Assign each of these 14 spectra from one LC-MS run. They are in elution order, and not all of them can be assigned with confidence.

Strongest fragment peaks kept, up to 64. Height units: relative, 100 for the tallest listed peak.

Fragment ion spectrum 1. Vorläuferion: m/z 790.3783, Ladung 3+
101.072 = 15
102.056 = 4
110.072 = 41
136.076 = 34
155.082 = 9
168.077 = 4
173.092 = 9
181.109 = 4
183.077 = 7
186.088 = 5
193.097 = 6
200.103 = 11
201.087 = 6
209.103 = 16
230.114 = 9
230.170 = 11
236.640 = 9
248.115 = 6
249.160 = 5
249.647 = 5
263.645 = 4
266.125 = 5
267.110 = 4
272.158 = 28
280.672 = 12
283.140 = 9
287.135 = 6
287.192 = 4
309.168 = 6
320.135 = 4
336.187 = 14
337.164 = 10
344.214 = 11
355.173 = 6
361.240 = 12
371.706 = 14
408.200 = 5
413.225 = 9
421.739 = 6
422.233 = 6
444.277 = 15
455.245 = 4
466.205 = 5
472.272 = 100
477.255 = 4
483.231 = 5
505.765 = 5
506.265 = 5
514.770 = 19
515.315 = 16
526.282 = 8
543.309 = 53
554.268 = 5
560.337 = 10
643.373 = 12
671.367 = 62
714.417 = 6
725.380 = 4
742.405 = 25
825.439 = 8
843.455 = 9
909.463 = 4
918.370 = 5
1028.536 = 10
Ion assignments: 287.19: b1 | 344.21: b2 | 472.27: b3 | 543.31: b4 | 671.37: b5 | 742.41: b6 | 843.46: b7 | 1028.54: b9 | 201.09: y2-H2O | 466.21: y5-H2O | 918.37: y9-H2O | 455.25: b3-NH3 | 526.28: b4-NH3 | 725.38: b6-NH3 | 825.44: b7-H2O | 444.28: a3 | 515.32: a4 | 643.37: a5 | 155.08: int AT-H2O | 173.09: int AT | 181.11: int HA-CO | 186.09: int GQ | 200.10: int QA | 209.10: int HA | 230.11: int TQ | 266.13: int HAG | 267.11: int EH | 287.14: int TQG | 337.16: int HAGA | 101.07: imm(Q) | 102.06: imm(E) | 110.07: imm(H) | 136.08: imm(Y) | 230.17: intact tag
Top candidate: [TMT6plex]-GGQAQATQGYLEDEHAGAHAE (prob. 0.85)
Calculated monoisotopic mass: 2368.0883 Da
Error: +10.5 ppm
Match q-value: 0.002
Organism: Mus musculus
Stretches of unproven order: Q8-G9, Y10-E21

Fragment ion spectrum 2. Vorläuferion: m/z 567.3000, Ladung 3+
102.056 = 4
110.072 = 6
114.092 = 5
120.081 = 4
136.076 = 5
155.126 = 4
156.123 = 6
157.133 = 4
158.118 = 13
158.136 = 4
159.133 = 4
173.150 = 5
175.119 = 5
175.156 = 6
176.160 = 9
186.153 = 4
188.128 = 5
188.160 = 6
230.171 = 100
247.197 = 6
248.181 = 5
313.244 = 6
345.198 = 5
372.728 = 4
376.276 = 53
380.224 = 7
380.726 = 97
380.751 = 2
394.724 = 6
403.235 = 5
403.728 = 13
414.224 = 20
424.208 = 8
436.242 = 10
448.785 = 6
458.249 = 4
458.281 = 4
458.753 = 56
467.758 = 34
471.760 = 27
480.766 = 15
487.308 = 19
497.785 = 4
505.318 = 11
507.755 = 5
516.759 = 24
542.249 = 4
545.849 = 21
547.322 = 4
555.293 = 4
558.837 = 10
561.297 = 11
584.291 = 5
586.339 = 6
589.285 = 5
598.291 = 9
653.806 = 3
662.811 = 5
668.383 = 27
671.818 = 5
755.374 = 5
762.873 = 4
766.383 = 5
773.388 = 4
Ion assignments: 376.28: y1 | 505.32: y2 | 668.38: y3 | 516.76: b4++ | 598.29: b5++ | 662.81: b6++ | 487.31: y2-H2O | 507.76: b4-H2O++ | 589.29: b5-H2O++ | 653.81: b6-H2O++ | 561.30: precursor-H2O+++ | 102.06: imm(E) | 136.08: imm(Y) | 230.17: intact tag
Top candidate: [TMT6plex]-YK[TMT6plex]EDYEK[TMT6plex] with a calcium ion in place of two protons (+37.947 Da) (unlocalised) (prob. 0.90)

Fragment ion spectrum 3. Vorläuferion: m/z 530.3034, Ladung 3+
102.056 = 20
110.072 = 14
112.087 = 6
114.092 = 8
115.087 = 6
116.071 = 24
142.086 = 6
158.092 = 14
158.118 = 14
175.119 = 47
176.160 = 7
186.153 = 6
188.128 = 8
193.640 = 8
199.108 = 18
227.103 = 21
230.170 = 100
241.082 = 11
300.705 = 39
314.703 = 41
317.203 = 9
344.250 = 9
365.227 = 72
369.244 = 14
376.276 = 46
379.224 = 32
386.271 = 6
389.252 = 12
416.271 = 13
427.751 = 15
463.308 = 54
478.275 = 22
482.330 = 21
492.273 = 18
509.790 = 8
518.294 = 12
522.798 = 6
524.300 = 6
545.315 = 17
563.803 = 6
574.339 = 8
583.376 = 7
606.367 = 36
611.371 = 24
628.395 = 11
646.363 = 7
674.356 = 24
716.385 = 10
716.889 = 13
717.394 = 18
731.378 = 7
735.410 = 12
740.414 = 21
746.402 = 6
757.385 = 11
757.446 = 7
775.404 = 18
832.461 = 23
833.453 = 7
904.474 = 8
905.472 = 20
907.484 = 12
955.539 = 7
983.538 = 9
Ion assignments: 376.28: y1 | 463.31: y2 | 606.37: y3 | 735.41: y4 | 832.46: y5 | 386.27: b1 | 193.64: b1++ | 628.40: b3 | 314.70: b3++ | 757.45: b4 | 379.22: b4++ | 427.75: b5++ | 983.54: b6 | 492.27: b6++ | 563.80: b7++ | 717.39: y4-H2O | 482.33: b2-NH3 | 611.37: b3-NH3 | 740.41: b4-NH3 | 955.54: a6 | 524.30: precursor-H2O+++ | 102.06: imm(E) | 112.09: imm(R-NH3) | 230.17: intact tag
Top candidate: [TMT6plex]-RLEEPEE[Methyl]SK[TMT6plex] (prob. 0.90)
Calculated monoisotopic mass: 1587.8874 Da
Error: +0.6 ppm
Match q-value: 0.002
Stretches of unproven order: L2-E3

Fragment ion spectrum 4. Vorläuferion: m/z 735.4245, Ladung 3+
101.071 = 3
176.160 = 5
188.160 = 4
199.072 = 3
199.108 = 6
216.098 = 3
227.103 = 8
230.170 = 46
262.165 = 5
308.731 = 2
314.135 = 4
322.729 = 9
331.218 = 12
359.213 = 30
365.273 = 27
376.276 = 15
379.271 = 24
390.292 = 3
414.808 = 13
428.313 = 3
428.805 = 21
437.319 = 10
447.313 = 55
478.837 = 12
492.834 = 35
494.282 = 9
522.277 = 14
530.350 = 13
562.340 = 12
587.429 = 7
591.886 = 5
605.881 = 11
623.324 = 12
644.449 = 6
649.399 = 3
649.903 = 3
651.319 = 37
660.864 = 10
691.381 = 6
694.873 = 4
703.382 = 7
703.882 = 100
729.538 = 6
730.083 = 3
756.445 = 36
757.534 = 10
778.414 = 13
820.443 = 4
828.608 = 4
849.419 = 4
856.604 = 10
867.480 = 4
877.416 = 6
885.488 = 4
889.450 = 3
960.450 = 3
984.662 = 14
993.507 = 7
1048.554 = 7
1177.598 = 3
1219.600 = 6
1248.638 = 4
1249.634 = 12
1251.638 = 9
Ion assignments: 376.28: y1 | 447.31: y2 | 562.34: y3 | 691.38: y4 | 778.41: y5 | 993.51: y7 | 1219.60: y9 | 587.43: b1 | 644.45: b2 | 322.73: b2++ | 757.53: b3 | 379.27: b3++ | 856.60: b4 | 428.81: b4++ | 984.66: b5 | 492.83: b5++ | 605.88: b7++ | 649.40: b8++ | 889.45: y6-NH3 | 729.54: a3 | 828.61: a4 | 314.14: int PES | 101.07: imm(Q) | 230.17: intact tag | 649.90: b8++ 13C
Top candidate: [TMT6plex]-K[TMT6plex]GLVQPESQSEDAK[TMT6plex] at M+1 (prob. 0.99)
Calculated monoisotopic mass: 2202.2464 Da
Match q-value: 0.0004
Organism: Mus musculus
Stretches of unproven order: P6-E7

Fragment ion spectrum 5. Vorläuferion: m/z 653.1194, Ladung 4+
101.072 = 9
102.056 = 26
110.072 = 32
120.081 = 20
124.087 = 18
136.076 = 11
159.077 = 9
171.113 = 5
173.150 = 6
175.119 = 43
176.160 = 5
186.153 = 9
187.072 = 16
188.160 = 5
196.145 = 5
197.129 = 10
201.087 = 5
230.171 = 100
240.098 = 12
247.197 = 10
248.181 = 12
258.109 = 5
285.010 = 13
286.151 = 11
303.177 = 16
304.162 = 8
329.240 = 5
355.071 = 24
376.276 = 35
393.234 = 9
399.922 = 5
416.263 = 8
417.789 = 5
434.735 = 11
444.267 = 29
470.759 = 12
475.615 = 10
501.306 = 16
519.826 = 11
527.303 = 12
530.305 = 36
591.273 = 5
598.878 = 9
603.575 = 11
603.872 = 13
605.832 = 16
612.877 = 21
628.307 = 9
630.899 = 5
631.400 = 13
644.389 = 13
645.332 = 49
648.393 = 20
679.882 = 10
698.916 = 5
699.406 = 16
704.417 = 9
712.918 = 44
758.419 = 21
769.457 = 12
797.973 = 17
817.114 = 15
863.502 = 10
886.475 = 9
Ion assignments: 175.12: y1 | 303.18: y2 | 416.26: y3 | 530.31: y4 | 645.33: y5 | 758.42: y6 | 886.48: y7 | 519.83: b5++ | 612.88: b7++ | 648.39: b8++ | 712.92: b9++ | 475.62: b9+++ | 769.46: b10++ | 797.97: b11++ | 286.15: y2-NH3 | 628.31: y5-NH3 | 434.74: y7-H2O++ | 417.79: b3-H2O++ | 603.87: b7-H2O++ | 159.08: int AD-CO | 171.11: int VA | 187.07: int AD | 201.09: int AE | 240.10: int EQ-H2O | 258.11: int EQ | 101.07: imm(Q) | 102.06: imm(E) | 110.07: imm(H) | 230.17: intact tag
Top candidate: [TMT6plex]-KK[TMT6plex]HADSVAELGEQIDNLQR (prob. 0.55); alternatively K[TMT6plex]K[TMT6plex]HADSVAELGEQIDNLQR (prob. 0.45)

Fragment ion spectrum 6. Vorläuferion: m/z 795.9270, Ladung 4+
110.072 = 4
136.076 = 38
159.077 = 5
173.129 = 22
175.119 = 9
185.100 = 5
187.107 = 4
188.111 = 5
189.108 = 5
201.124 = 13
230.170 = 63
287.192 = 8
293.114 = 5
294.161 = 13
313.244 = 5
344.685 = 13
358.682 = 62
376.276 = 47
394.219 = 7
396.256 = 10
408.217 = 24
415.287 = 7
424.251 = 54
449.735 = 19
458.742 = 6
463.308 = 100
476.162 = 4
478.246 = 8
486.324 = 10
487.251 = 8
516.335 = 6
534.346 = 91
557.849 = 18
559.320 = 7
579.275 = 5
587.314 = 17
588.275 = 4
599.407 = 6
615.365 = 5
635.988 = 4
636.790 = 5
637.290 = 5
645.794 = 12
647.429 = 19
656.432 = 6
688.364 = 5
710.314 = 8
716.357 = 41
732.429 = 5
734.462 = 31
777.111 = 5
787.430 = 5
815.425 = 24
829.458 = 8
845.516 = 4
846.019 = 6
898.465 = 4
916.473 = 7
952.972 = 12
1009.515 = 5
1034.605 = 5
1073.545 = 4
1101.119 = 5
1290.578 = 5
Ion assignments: 376.28: y1 | 463.31: y2 | 534.35: y3 | 647.43: y4 | 734.46: y5 | 1034.61: y9 | 845.52: y13++ | 287.19: b1 | 424.25: b2 | 587.31: b3 | 294.16: b3++ | 716.36: b4 | 358.68: b4++ | 815.43: b5 | 408.22: b5++ | 916.47: b6 | 458.74: b6++ | 487.25: b7++ | 588.28: b9++ | 1290.58: b10 | 645.79: b10++ | 710.31: b11++ | 952.97: b14++ | 1009.52: b15++ | 1073.55: b16++ | 516.34: y3-H2O | 898.47: b6-H2O | 449.74: b6-H2O++ | 478.25: b7-H2O++ | 579.28: b9-H2O++ | 636.79: b10-H2O++ | 396.26: a2 | 559.32: a3 | 688.36: a4 | 787.43: a5 | 159.08: int TG | 173.13: int VT-CO | 187.11: int VS | 201.12: int VT | 293.11: int YE | 415.29: int GK[TMT6plex] | 486.32: int AGK[TMT6plex] | 599.41: int K[TMT6plex]LQ | 615.37: int EAGK[TMT6plex] | 656.43: int GK[TMT6plex]LQ | 110.07: imm(H) | 136.08: imm(Y) | 230.17: intact tag | 637.29: b10-H2O++ 13C | 846.02: y13++ 13C
Top candidate: [TMT6plex]-GHYEVTGSDDEAGK[TMT6plex]LQGSGVSLASK[TMT6plex] at M+1 (prob. 0.99)
Calculated monoisotopic mass: 3178.6715 Da
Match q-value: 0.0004
Organism: Mus musculus
Stretches of unproven order: S8-D9, G13-K14, G17-V20

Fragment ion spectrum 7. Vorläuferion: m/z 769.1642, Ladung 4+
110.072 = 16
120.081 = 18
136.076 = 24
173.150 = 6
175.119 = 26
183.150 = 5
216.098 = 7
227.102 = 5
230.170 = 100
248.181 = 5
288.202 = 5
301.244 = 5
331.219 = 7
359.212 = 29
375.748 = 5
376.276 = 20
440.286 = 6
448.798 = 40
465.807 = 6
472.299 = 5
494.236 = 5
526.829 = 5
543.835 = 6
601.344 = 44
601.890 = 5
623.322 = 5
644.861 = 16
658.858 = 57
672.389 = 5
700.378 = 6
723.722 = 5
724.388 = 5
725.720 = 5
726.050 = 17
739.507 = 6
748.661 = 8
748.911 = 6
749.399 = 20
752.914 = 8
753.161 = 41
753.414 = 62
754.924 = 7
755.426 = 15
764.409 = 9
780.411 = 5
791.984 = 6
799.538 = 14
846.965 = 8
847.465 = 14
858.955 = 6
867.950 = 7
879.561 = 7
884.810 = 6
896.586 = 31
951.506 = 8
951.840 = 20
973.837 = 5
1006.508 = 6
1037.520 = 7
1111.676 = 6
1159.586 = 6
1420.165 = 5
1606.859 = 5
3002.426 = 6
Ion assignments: 175.12: y1 | 799.54: y5 | 896.59: y6 | 448.80: y6++ | 1111.68: y8 | 754.92: y11++ | 359.21: b1 | 472.30: b2 | 601.34: b3 | 543.84: b5++ | 658.86: b7++ | 879.56: y6-NH3 | 440.29: y6-NH3++ | 331.22: a1 | 752.91: precursor-CH4SO++++ | 764.41: precursor-H2O++++ | 120.08: imm(F) | 136.08: imm(Y) | 230.17: intact tag | 753.16: precursor-CH4SO++++ 13C | 753.41: precursor-CH4SO++++ 13C2 | 755.43: y11++ 13C
Top candidate: [TMT6plex]-EIEK[TMT6plex]QDDM[Oxidation]TSFYNTPPLGK[TMT6plex]R at M+1 (prob. 0.99)
Calculated monoisotopic mass: 3071.6206 Da
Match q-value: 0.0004
Organism: Mus musculus
Stretches of unproven order: K4-Q5, M8-T9, S10-Y12, N13-T14, P16-K19

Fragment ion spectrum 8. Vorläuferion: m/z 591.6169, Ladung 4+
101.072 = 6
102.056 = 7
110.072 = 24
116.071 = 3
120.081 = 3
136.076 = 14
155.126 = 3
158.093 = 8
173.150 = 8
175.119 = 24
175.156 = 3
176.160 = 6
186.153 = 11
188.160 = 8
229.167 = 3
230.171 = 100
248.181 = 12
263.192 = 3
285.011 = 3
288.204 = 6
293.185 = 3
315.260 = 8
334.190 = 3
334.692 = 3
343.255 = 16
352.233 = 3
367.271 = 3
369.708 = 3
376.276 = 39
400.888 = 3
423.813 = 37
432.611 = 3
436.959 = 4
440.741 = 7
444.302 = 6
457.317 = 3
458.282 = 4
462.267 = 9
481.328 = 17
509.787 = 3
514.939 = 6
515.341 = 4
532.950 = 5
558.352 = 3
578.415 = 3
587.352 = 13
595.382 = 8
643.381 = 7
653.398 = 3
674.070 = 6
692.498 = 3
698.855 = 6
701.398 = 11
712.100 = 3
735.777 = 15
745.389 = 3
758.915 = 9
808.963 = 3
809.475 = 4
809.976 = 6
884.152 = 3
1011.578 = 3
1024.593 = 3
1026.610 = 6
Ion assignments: 376.28: y1 | 367.27: y2++ | 423.81: y3++ | 481.33: y4++ | 595.38: y6++ | 674.07: y12+++ | 343.26: b1 | 444.30: b2 | 515.34: b3 | 701.40: b5 | 587.35: b7++ | 758.92: b10++ | 315.26: a1 | 102.06: imm(E) | 230.17: intact tag
Top candidate: [TMT6plex]-LTAEGK[TMT6plex]DIDDLK[TMT6plex]K[TMT6plex] at M+1 (prob. 0.99)
Calculated monoisotopic mass: 2361.4291 Da
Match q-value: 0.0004
Organism: Mus musculus
Stretches of unproven order: E4-G5, K6-D7, I8-D9

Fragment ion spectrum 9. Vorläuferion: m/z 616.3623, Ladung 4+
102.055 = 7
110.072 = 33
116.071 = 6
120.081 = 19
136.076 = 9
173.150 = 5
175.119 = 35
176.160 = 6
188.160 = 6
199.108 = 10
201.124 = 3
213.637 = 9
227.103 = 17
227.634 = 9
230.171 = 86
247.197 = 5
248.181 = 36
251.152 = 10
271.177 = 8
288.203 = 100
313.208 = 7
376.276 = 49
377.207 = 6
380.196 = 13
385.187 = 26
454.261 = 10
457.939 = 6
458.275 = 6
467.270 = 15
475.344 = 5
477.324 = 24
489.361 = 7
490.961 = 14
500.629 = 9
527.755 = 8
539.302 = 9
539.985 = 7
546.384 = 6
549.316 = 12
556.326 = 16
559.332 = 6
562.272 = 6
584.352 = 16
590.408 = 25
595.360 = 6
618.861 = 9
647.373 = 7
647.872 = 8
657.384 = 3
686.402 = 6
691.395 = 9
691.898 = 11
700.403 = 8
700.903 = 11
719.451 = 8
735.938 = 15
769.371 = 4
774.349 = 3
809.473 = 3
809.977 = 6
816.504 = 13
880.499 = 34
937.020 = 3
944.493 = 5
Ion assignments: 376.28: y1 | 477.32: y2 | 590.41: y3 | 719.45: y4 | 816.50: y5 | 251.15: b2++ | 380.20: b4++ | 700.40: b8++ | 467.27: b8+++ | 549.32: b10+++ | 691.40: b8-H2O++ | 102.06: imm(E) | 120.08: imm(F) | 230.17: intact tag | 691.90: b8-H2O++ 13C | 700.90: b8++ 13C
Top candidate: [TMT6plex]-RDEEVPK[TMT6plex]SVFPELTK[TMT6plex] at M+1 (prob. 0.99)
Calculated monoisotopic mass: 2460.4197 Da
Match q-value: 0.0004
Organism: Mus musculus
Stretches of unproven order: R1-D2, V5-S8, V9-F10

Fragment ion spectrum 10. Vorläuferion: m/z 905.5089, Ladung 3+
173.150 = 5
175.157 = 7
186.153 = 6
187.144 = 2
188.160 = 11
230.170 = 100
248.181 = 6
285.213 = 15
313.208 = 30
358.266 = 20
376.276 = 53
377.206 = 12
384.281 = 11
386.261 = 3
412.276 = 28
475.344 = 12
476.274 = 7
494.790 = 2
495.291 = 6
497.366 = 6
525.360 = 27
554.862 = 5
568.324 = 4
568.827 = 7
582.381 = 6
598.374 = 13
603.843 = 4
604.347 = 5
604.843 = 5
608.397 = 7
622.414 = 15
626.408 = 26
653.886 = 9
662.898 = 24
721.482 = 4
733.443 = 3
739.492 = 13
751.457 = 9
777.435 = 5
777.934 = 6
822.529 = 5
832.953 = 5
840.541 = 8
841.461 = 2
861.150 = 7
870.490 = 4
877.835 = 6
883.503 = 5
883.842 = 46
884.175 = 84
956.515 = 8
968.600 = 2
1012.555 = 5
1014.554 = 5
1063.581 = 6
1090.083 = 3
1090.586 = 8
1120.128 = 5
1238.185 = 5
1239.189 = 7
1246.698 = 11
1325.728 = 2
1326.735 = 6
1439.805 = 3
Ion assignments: 376.28: y1 | 475.34: y2 | 622.41: y3 | 751.46: y4 | 554.86: y5++ | 598.37: y6++ | 662.90: y7++ | 1439.81: y8 | 777.44: y9++ | 841.46: y10++ | 1012.56: y13++ | 377.21: b1 | 476.27: b2 | 358.27: y1-H2O | 733.44: y4-H2O | 653.89: y7-H2O++ | 832.95: y10-NH3++ | 412.28: b2-CH4SO | 525.36: b3-CH4SO | 626.41: b4-CH4SO | 739.49: b5-CH4SO | 840.54: b6-CH4SO | 968.60: b7-CH4SO | 1325.73: b10-CH4SO | 883.84: precursor-CH4SO+++ | 230.17: intact tag | 777.93: y9++ 13C | 884.18: precursor-CH4SO+++ 13C | 1326.74: b10-CH4SO 13C
Top candidate: [TMT6plex]-M[Oxidation]VLTLTQQNDESK[TMT6plex]EFVK[TMT6plex] at M+1 (prob. 0.98)
Calculated monoisotopic mass: 2712.4977 Da
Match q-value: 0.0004
Organism: Mus musculus
Stretches of unproven order: L3-T4, L5-Q7

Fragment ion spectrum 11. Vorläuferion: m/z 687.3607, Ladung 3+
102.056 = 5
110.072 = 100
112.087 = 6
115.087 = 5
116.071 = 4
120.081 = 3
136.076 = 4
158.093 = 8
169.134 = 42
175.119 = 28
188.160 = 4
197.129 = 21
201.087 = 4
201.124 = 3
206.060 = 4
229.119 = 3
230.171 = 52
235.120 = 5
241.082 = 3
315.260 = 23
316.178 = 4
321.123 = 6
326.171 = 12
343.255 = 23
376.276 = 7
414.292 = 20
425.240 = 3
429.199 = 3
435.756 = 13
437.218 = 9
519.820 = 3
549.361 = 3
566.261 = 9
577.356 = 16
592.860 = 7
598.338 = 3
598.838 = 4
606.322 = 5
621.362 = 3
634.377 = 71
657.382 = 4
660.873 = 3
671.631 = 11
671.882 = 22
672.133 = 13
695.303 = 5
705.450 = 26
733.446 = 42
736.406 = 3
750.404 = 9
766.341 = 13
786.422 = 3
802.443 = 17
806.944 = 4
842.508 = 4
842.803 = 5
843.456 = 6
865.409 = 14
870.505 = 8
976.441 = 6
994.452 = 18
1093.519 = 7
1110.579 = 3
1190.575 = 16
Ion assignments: 175.12: y1 | 437.22: y3 | 566.26: y4 | 695.30: y5 | 766.34: y6 | 865.41: y7 | 994.45: y8 | 1093.52: y9 | 1190.58: y10 | 343.26: b1 | 414.29: b2 | 577.36: b3 | 634.38: b4 | 733.45: b5 | 870.51: b6 | 435.76: b6++ | 598.34: b9++ | 158.09: y1-NH3 | 321.12: y2-NH3 | 976.44: y8-H2O | 315.26: a1 | 549.36: a3 | 705.45: a5 | 842.51: a6 | 169.13: int PV-CO | 197.13: int PV | 201.09: int AE | 201.12: int VE-CO | 229.12: int VE | 235.12: int HP | 326.17: int PVE | 425.24: int PVEV | 429.20: int EVAE | 102.06: imm(E) | 110.07: imm(H) | 112.09: imm(R-NH3) | 136.08: imm(Y) | 230.17: intact tag | 598.84: b9++ 13C
Top candidate: [TMT6plex]-LAYGVHPVEVAEEVM[Dioxidation]R (prob. 0.90)
Calculated monoisotopic mass: 2059.0611 Da
Error: -0.4 ppm
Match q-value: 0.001
Organism: Mus musculus
Stretches of unproven order: V14-M15

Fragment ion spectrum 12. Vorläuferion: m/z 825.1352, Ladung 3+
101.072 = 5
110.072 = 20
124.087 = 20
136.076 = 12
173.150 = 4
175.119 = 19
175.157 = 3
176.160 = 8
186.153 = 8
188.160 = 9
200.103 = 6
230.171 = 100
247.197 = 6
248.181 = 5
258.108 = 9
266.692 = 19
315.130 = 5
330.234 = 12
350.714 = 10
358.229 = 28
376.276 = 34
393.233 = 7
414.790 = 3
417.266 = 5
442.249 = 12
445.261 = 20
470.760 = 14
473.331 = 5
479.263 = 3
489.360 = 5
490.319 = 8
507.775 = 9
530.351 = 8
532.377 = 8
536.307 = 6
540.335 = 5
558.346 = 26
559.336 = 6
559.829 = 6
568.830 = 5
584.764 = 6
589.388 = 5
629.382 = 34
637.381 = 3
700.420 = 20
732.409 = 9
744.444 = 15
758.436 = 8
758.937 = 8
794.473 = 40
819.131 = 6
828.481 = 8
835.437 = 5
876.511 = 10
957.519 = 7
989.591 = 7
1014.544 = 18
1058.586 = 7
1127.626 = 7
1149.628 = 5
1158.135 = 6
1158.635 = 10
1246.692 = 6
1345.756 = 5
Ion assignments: 175.12: y1 | 532.38: y2 | 266.69: y2++ | 876.51: y5 | 989.59: y6 | 559.34: y7++ | 1246.69: y8 | 1345.76: y9 | 758.44: y11++ | 358.23: b1 | 445.26: b2 | 558.35: b3 | 629.38: b4 | 700.42: b5 | 828.48: b6 | 957.52: b7 | 1014.54: b8 | 1127.63: b9 | 540.34: b3-H2O | 330.23: a1 | 417.27: a2 | 530.35: a3 | 819.13: precursor-NH3+++ | 315.13: int QEG | 101.07: imm(Q) | 230.17: intact tag | 758.94: y11++ 13C
Top candidate: [TMT6plex]-QSLAAQEGLVEQLSQEK[TMT6plex]R at M+1 (prob. 0.99)
Calculated monoisotopic mass: 2471.3749 Da
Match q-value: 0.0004
Organism: Mus musculus
Stretches of unproven order: S14-E16

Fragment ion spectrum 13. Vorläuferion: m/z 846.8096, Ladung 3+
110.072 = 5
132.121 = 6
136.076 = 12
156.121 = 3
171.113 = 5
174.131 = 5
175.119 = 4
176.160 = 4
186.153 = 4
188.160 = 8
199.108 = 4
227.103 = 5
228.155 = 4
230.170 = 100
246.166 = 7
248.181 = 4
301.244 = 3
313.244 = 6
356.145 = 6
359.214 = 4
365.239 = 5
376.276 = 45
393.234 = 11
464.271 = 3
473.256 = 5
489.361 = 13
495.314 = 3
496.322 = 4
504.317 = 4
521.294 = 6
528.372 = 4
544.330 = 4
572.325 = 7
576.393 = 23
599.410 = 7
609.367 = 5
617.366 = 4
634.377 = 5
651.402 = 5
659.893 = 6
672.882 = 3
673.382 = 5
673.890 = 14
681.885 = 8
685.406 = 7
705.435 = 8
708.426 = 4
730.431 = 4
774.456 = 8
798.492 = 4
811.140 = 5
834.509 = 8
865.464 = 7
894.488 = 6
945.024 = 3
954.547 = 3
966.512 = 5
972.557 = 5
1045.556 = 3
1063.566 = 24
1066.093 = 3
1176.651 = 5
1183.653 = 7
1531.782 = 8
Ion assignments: 376.28: y1 | 489.36: y2 | 576.39: y3 | 705.44: y4 | 865.46: y5 | 966.51: y6 | 1063.57: y7 | 1176.65: y8 | 673.38: y13+++ | 393.23: b1 | 464.27: b2 | 521.29: b3 | 634.38: b4 | 496.32: b5++ | 617.37: b7++ | 681.89: b8++ | 1045.56: y7-H2O | 544.33: b6-NH3++ | 672.88: b8-H2O++ | 365.24: a1 | 528.37: int GLK[TMT6plex] | 599.41: int AGLK[TMT6plex] | 136.08: imm(Y) | 230.17: intact tag
Top candidate: [TMT6plex]-YAGLK[TMT6plex]P[Oxidation]EELPTC[Carbamidomethyl]ESLK[TMT6plex] (prob. 0.70)

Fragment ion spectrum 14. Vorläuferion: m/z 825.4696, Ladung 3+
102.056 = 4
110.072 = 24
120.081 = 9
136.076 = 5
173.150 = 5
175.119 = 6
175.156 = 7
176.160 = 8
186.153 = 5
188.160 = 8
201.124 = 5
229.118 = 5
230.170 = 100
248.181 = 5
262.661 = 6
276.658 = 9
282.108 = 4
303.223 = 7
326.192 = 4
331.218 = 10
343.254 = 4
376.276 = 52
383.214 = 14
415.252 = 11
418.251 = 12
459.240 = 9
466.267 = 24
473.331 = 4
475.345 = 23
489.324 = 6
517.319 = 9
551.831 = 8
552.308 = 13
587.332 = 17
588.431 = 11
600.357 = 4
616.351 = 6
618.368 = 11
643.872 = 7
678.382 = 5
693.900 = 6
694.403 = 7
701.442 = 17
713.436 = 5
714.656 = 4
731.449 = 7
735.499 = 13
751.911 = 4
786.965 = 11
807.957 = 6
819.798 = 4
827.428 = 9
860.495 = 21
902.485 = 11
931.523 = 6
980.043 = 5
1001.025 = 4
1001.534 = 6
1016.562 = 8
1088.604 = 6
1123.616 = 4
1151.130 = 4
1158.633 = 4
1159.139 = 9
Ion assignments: 376.28: y1 | 475.35: y2 | 701.44: y4 | 1016.56: y6 | 693.90: y9++ | 807.96: y11++ | 331.22: b1 | 418.25: b2 | 517.32: b3 | 618.37: b4 | 731.45: b5 | 860.50: b6 | 1088.60: b8 | 902.49: y5-NH3 | 600.36: b4-H2O | 713.44: b5-H2O | 303.22: a1 | 489.32: a3 | 819.80: precursor-NH3+++ | 102.06: imm(E) | 230.17: intact tag | 694.40: y9++ 13C
Top candidate: [TMT6plex]-TSVTLEVELTRPW[Dioxidation]PEVK[TMT6plex] (prob. 0.90)
Calculated monoisotopic mass: 2473.3834 Da
Error: +1.4 ppm
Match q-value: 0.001
Organism: Mus musculus
Stretches of unproven order: V7-E8, L9-R11, P12-W13, P14-E15

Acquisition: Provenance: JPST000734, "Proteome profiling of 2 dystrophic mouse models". This sample is of Mus musculus origin. Conditions of this sample: strain: C57BL/6 background; material: tibialis anterior muscle; health: mixed: healthy and Duchenne muscular dystrophy models; time: 16 weeks of age; multiplexed genotypes: wild type, mdx, mdx52 (3 mice each); fraction: IEF fraction 70. Proteolytic enzyme: trypsin. Instrument and fragmentation method: Q Exactive, HCD.